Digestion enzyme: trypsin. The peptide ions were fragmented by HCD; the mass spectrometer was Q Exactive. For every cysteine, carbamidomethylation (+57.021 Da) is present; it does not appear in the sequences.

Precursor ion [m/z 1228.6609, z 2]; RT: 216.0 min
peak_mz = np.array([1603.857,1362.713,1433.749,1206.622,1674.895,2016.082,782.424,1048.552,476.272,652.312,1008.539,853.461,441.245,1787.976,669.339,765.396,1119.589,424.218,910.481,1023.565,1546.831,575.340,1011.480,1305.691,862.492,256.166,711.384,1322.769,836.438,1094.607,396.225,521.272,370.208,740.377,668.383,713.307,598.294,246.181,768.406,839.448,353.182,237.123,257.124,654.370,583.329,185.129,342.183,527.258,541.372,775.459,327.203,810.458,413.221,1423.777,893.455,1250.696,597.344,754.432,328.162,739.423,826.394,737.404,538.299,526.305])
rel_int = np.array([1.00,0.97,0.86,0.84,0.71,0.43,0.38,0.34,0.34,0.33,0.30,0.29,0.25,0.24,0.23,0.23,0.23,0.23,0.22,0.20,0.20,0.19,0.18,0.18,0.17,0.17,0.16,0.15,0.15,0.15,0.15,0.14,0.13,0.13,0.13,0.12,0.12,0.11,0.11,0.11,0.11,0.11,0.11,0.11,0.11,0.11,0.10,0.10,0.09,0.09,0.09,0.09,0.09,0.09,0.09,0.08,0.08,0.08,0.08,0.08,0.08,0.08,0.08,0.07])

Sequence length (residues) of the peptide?
26 residues in total.

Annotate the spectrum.
y2 = 246.181, y4 = 476.272, y5 = 575.340, y7 = 775.459, y8 = 862.492, y10 = 1048.552, y11 = 1119.589, y12 = 1206.622, y13 = 1305.691, y14 = 1362.713, y15 = 1433.749, y16 = 1546.831, y17 = 1603.857, y18 = 1674.895, y19 = 1787.976, y21 = 2016.082, y21^2 = 1008.539, b2 = 185.129, b3 = 256.166, b4 = 327.203, b5 = 441.245, b6 = 538.299, b7 = 669.339, b8 = 782.424, b9 = 853.461, b10 = 910.481, b11 = 1023.565, b12 = 1094.607, b14 = 1250.696, b5-NH3 = 424.218, b6-NH3 = 521.272, b7-NH3 = 652.312, b8-NH3 = 765.396, b9-NH3 = 836.438, b10-NH3 = 893.455, a8 = 754.432, int. AAN = 257.124, int. AAAN = 328.162, int. PML = 342.183, int. PMLA = 413.221, int. PMLAGL = 583.329

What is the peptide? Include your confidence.
#1 LAAANPMLAGLAGVSAGESSLVTEVK, confident

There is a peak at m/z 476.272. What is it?
m/z 476.272 is assigned as y4, that is, the last 4 residues (TEVK), charge 1+.

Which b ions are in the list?
b2, b3, b4, b5, b6, b7, b8, b9, b10, b11, b12 and b14.